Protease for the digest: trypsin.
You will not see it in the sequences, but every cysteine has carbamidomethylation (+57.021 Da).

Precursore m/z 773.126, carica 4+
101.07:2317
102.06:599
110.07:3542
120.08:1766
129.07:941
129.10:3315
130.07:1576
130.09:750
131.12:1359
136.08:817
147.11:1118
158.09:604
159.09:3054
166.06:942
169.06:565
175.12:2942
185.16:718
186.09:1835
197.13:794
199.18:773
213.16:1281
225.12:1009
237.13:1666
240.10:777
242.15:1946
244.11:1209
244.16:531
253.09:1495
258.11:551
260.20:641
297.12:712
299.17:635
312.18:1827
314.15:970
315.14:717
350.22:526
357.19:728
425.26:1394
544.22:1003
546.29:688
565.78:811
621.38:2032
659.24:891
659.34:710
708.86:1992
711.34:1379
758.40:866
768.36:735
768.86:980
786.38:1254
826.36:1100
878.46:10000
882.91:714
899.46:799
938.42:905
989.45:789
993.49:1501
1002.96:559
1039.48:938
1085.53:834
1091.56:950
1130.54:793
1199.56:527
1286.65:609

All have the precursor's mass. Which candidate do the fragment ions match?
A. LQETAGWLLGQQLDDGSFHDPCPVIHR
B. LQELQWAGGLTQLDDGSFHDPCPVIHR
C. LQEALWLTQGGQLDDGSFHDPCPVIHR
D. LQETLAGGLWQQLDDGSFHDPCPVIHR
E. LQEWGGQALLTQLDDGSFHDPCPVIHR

A, namely LQETAGWLLGQQLDDGSFHDPCPVIHR. Looking at matched b and y ions, we get 16 for A, 13 for B, 13 for C, 13 for D and 13 for E.

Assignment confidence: 0.99
Peak identities: 101.07 (imm Q), 102.06 (imm E), 110.07 (imm H), 120.08 (imm F), 129.07 (internal AG), 158.09 (y1-NH3), 159.09 (imm W), 175.12 (y1), 185.16 (internal VI-CO), 186.09 (internal GQ), 197.13 (internal PV), 213.16 (internal VI), 225.12 (b2-NH3), 240.10 (internal QE-H2O), 242.15 (b2), 244.11 (internal GW), 253.09 (internal HD), 258.11 (internal QE), 299.17 (internal LGQ), 312.18 (y2), 314.15 (internal GQQ), 315.14 (internal AGW), 350.22 (internal VIH), 357.19 (internal GWL), 425.26 (y3), 565.78 (y9^2), 621.38 (y5), 711.34 (y12^2), 768.36 (b7-H2O), 768.86 (y13^2), 786.38 (b7), 826.36 (y14^2), 878.46 (y7), 882.91 (y15^2), 899.46 (b8), 938.42 (y16-NH3^2), 993.49 (y8), 1039.48 (y18^2), 1130.54 (y9)